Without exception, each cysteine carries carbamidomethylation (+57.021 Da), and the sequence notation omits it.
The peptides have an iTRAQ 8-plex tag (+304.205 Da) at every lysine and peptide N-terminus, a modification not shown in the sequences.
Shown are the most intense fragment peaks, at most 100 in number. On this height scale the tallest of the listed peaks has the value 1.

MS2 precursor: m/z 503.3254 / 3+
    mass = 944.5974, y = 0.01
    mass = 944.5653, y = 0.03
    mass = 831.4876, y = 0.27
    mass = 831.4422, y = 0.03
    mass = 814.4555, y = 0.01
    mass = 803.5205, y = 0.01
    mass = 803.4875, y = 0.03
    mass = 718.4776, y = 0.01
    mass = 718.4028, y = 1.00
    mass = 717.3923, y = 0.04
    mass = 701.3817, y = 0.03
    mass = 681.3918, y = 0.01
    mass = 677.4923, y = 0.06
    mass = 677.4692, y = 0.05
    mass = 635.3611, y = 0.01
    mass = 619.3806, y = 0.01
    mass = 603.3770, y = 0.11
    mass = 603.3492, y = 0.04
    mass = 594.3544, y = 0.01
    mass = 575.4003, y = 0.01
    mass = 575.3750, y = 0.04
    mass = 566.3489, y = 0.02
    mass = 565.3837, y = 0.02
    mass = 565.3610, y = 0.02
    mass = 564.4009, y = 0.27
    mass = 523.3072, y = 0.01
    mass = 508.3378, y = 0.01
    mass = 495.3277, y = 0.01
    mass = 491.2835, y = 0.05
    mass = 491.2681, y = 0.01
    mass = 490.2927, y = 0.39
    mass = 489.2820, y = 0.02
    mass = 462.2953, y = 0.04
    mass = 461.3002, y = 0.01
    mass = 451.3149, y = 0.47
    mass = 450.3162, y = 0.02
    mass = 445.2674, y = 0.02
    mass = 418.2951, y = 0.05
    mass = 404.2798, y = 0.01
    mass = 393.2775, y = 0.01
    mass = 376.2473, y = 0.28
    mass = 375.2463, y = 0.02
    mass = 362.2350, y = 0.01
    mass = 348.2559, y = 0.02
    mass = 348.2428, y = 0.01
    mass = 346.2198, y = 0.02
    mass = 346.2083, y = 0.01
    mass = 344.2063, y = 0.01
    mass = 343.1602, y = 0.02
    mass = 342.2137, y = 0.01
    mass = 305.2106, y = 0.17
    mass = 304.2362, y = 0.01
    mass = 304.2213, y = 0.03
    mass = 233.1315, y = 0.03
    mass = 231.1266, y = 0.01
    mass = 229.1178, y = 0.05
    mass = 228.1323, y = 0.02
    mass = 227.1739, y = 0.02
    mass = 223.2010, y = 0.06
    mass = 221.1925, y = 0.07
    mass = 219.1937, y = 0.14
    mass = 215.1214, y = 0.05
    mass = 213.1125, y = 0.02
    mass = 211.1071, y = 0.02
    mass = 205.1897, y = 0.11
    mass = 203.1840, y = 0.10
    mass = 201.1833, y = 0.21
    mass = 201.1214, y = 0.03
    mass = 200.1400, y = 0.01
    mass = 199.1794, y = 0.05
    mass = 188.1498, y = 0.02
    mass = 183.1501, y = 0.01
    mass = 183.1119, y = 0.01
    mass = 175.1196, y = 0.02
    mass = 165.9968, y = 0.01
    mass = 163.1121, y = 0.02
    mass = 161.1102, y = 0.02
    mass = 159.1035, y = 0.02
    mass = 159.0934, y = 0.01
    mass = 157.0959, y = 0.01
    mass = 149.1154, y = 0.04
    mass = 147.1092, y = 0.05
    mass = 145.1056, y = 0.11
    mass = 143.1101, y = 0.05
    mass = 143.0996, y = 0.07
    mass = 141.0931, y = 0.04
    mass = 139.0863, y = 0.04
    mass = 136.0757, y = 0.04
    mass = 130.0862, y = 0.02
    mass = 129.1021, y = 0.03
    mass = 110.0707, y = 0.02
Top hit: ANLDILIK
How sure: very high, 99%
Next best: none
Mass error: -3.4 ppm; Intensity explained: 61%; Cleavages seen: 7 of 7; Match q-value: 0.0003; Measured neutral mass: 1506.954 Da
What each peak is: b4 at 718.4028, y1 at 451.3149, b2 at 490.2927, b1 at 376.2473, y2 at 564.4009, b5 at 831.4876, whole tag at 305.2106, b3 at 603.3770, y3 at 677.4923, internal LD at 229.1178, internal IL-CO at 199.1794, a2 at 462.2953, a3 at 575.3750, b4-NH3 at 701.3817, a5 at 803.4875, b6 at 944.5653, internal LD-CO at 201.1214, internal IL at 227.1739, internal NL at 228.1323, internal NLD at 343.1602, a1 at 348.2559, b5-NH3 at 814.4555, internal NL-CO at 200.1400

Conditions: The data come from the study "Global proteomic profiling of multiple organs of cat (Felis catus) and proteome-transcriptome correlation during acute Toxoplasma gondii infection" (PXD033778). The sample material stems from Felis catus. Conditions of this sample: time: 7 days post-infection. Proteolysis: trypsin. The instrument was TripleTOF 5600.